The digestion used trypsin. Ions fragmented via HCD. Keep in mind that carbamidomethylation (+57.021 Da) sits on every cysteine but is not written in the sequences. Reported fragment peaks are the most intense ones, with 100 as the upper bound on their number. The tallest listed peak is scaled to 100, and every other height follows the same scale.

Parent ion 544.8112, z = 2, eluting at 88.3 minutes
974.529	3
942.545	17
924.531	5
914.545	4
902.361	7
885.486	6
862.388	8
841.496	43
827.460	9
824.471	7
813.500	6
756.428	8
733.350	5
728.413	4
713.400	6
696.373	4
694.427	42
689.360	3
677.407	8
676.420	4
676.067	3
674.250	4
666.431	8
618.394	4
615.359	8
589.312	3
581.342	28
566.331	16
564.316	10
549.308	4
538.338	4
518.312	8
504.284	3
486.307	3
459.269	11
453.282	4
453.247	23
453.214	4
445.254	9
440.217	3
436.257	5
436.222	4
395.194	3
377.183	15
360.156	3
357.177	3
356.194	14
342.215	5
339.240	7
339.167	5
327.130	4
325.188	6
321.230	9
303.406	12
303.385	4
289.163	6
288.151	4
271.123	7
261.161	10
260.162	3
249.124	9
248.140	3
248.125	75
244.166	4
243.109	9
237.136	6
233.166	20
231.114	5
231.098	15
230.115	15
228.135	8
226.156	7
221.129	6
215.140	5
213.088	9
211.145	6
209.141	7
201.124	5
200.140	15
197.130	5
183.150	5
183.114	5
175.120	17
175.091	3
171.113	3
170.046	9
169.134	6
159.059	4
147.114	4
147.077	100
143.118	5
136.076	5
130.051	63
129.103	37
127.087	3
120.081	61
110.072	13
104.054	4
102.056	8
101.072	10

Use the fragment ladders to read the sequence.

The neutral mass calculated from the precursor m/z 544.8112 and charge 2+ is 1087.608 Da.

y ions read from the C-terminal end; the starting point is water plus a proton (19.018):
y1 147.077: +128.059 = Q
y2 248.125: +101.048 = T
y3 395.194: +147.069 = F
Remainder from the last y ion to MH+: 693.42 = a gap of unknown composition

b fragments, read from the N-terminus, starting with one proton (1.007):
b2 226.156: +225.149 = possibly K + P (order not shown)
b3 339.240: +113.084 = L/I
b4 453.282: +114.042 = N
b5 581.342: +128.060 = Q
b6 694.427: +113.085 = L/I
b7 841.496: +147.069 = F
b8 942.545: +101.049 = T
Spacing between the final b ion and MH+ minus water: 128.06 = Q

Together the steps give <225.149>LNQLFTQ, with each open stretch written as its mass. Each L may be isoleucine.

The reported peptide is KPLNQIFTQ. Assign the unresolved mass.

225.149 Da is KP, whose residues add up to 225.148.
Whole peptide: calculated 1087.603 Da, measured 1087.608.

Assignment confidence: 99%
Interpreted peaks:
147.08  y1
248.13  y2
395.19  y3
226.16  b2
339.24  b3
453.28  b4
581.34  b5
694.43  b6
841.50  b7
942.55  b8
130.05  y1-NH3
230.12  y2-H2O
231.10  y2-NH3
377.18  y3-H2O
733.35  y6-NH3
321.23  b3-H2O
436.26  b4-NH3
564.32  b5-NH3
676.42  b6-H2O
677.41  b6-NH3
824.47  b7-NH3
924.53  b8-H2O
666.43  a6
813.50  a7
914.55  a8
183.15  int(PL-CO)
200.14  int(LN-CO)
211.15  int(PL)
221.13  int(FT-CO)
228.14  int(LN)
231.11  int(FT-H2O)
233.17  int(IF-CO)
243.11  int(NQ)
249.12  int(FT)
261.16  int(IF)
325.19  int(PLN)
356.19  int(LNQ)
453.25  int(PLNQ)
566.33  int(PLNQI)
713.40  int(PLNQIF)
101.07  Imm-Q
120.08  Imm-F